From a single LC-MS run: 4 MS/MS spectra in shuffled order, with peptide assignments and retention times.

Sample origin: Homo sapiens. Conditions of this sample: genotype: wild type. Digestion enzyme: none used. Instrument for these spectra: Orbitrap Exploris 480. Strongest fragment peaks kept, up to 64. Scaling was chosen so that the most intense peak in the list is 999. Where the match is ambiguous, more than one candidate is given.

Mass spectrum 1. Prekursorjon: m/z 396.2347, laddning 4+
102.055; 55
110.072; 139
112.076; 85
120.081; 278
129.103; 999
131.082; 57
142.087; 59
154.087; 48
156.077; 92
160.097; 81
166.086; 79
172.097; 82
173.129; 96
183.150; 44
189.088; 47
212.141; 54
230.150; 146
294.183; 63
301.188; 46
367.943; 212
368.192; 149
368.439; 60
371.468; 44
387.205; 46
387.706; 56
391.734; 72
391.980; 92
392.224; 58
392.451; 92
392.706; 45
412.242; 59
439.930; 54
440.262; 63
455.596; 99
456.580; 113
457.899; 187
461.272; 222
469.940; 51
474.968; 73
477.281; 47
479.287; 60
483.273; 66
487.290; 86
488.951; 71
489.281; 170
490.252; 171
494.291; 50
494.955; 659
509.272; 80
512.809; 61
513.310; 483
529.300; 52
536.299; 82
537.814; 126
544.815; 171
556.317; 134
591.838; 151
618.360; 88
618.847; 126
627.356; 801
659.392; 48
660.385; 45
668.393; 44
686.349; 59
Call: VTKAAGTKKQFQKF [99%]
Fragment annotation: y1 = 166.086 | y2 = 294.183 | y7^2 = 477.281 | y9^2 = 556.317 | y10^2 = 591.838 | y11^2 = 627.356 | y12^3 = 461.272 | y13^3 = 494.955 | y13^4 = 371.468 | y11-17^2 = 618.847 | a2 = 173.129 | precursor-18^4 = 391.734 | precursor-17^4 = 391.980 | TKA internal = 301.188 | immonium F = 120.081
Retention time: 14.5 min

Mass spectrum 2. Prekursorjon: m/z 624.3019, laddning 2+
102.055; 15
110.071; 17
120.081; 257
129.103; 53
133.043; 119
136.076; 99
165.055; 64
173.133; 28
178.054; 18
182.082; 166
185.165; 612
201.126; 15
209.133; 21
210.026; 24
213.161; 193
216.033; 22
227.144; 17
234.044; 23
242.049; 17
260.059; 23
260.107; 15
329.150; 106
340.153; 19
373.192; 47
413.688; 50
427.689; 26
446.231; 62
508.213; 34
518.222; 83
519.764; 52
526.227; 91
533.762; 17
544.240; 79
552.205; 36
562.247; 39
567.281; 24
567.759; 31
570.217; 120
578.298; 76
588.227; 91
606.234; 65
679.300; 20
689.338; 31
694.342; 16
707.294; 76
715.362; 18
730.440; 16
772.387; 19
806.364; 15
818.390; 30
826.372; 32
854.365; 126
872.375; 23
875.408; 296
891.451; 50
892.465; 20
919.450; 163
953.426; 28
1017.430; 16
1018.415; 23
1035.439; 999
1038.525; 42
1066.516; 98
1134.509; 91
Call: LVC(+57.02)GERGFFY [99%]
Fragment annotation: y1 = 182.082 | y2 = 329.150 | y5 = 689.338 | y6 = 818.390 | y7 = 875.408 | y8 = 1035.439 | y8^2 = 518.222 | y9 = 1134.509 | y9^2 = 567.759 | b2 = 213.161 | b3 = 373.192 | b6 = 715.362 | b7 = 772.387 | b8 = 919.450 | b9 = 1066.516 | b9^2 = 533.762 | y8-18 = 1017.430 | y8-17 = 1018.415 | a2 = 185.165 | a8 = 891.451 | a9 = 1038.525 | VC(+57.02) internal = 260.107 | immonium E = 102.055 | immonium F = 120.081 | immonium C(cam) = 133.043 | immonium Y = 136.076
Retention time: 63.3 min

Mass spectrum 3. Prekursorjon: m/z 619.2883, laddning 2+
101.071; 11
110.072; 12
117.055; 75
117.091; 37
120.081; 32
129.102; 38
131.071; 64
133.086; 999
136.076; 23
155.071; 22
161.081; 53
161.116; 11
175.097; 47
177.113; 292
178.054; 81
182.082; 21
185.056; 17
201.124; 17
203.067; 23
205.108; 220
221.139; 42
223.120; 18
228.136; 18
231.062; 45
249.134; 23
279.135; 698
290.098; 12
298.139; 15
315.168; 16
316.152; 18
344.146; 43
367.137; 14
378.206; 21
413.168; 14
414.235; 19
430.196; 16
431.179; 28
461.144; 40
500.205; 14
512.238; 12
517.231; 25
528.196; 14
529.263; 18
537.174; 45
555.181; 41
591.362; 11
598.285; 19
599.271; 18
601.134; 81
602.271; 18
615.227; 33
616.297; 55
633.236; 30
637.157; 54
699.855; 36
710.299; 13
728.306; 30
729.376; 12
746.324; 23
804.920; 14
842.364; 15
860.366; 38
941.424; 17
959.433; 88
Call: DDISDSLNVPY [99%]
Fragment annotation: y1 = 182.082 | y2 = 279.135 | y3 = 378.206 | b2 = 231.062 | b3 = 344.146 | b4 = 431.179 | b6 = 633.236 | b7 = 746.324 | b8 = 860.366 | b9 = 959.433 | b4-18 = 413.168 | b5-18 = 528.196 | b6-18 = 615.227 | b7-18 = 728.306 | b8-18 = 842.364 | b9-18 = 941.424 | a2 = 203.067 | a3 = 316.152 | SDS internal = 290.098 | SLN internal = 315.168 | SLNV internal = 414.235 | DSLN internal = 430.196 | immonium Y = 136.076
Retention time: 64.2 min

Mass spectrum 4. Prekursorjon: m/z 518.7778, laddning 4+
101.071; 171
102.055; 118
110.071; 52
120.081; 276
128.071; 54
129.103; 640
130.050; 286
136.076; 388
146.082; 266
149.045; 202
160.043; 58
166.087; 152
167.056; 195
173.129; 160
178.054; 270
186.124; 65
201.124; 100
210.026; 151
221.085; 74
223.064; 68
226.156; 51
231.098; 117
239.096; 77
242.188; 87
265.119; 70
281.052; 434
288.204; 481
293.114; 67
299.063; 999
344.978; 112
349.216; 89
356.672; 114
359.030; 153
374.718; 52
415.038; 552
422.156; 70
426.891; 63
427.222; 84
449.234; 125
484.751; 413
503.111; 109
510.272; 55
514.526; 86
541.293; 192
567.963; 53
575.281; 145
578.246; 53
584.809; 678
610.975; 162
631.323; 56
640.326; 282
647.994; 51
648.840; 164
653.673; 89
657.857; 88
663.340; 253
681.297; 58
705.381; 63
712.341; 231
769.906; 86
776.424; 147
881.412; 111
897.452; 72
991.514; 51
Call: IKYEELQSLAGKHGDDLR [99%]
Fragment annotation: y2 = 288.204 | y5 = 575.281 | y6 = 712.341 | y6^2 = 356.672 | y8 = 897.452 | y8^2 = 449.234 | y9^2 = 484.751 | y10^2 = 541.293 | y11^2 = 584.809 | y12^2 = 648.840 | y13^2 = 705.381 | y14^2 = 769.906 | y16^3 = 610.975 | y17^3 = 653.673 | b2 = 242.188 | b5 = 663.340 | b6 = 776.424 | b8 = 991.514 | y12-17^2 = 640.326 | precursor-17^4 = 514.526 | YEE internal = 422.156 | immonium Q = 101.071 | immonium E = 102.055 | immonium H = 110.071 | immonium Y = 136.076
Retention time: 42.0 min